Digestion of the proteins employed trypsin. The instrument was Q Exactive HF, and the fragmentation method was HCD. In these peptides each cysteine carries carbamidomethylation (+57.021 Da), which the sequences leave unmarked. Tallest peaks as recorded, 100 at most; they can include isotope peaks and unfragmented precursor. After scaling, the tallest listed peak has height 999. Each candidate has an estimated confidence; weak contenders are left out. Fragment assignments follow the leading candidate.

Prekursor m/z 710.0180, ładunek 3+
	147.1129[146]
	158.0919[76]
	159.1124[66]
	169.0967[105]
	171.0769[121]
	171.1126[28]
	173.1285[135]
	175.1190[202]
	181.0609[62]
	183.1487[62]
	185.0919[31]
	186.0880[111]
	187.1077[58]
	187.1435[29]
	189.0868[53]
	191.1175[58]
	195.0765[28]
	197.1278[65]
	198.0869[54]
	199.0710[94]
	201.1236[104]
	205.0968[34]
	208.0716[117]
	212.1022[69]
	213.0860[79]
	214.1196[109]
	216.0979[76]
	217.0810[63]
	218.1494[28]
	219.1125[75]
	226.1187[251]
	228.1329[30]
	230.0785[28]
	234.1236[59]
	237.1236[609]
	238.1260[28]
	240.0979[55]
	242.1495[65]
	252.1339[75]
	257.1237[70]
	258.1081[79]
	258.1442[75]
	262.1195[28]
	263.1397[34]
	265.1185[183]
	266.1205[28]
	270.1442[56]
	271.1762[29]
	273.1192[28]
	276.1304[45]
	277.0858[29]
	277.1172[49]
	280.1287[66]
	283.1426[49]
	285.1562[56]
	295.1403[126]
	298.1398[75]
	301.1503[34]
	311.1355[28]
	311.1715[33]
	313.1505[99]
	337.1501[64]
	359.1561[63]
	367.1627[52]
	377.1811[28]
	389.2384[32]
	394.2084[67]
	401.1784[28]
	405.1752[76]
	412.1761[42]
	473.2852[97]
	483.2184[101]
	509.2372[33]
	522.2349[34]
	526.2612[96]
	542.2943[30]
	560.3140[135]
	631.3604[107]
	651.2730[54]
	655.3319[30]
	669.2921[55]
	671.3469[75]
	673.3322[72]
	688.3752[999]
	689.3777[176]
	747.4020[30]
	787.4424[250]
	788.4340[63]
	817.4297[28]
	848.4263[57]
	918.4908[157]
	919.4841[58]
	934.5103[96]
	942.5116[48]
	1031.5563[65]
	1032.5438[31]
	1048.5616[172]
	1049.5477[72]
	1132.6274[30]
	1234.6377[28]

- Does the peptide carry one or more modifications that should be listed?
  No modification to report.

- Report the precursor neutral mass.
  2127.032 Da, i.e. (m/z − 1.00728) × 3.

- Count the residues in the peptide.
  20 residues in total.

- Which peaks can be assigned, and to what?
  175.1190 is y1, 473.2852 is y4, 560.3140 is y5, 631.3604 is y6, 688.3752 is y7, 787.4424 is y8, 934.5103 is y9, 1048.5616 is y10, 1234.6377 is y12, 265.1185 is b2, 669.2921 is b6, 158.0919 is y1-NH3, 271.1762 is y2-NH3, 671.3469 is y7-NH3, 522.2349 is b5-H2O, 651.2730 is b6-H2O, 237.1236 is a2, 198.0869 is GAS-H2O internal, 216.0979 is GAS internal, 228.1329 is VGA internal, 240.0979 is GAE-H2O internal, 258.1081 is GAE internal, 273.1192 is SGQ internal, 280.1287 is AEP-H2O internal, 283.1426 is SVN-H2O internal, 295.1403 is PQS-H2O internal, 298.1398 is AEP internal, 301.1503 is SVN internal, 313.1505 is PQS internal, 405.1752 is FGAE internal, 526.2612 is PQSVN internal, 673.3322 is PQSVNF internal, 238.1260 is a2 M+1, 266.1205 is b2 M+1, 689.3777 is y7 M+1

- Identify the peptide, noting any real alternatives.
  TYFGAEPQSVNFVGASGQIR
Match confidence: 99%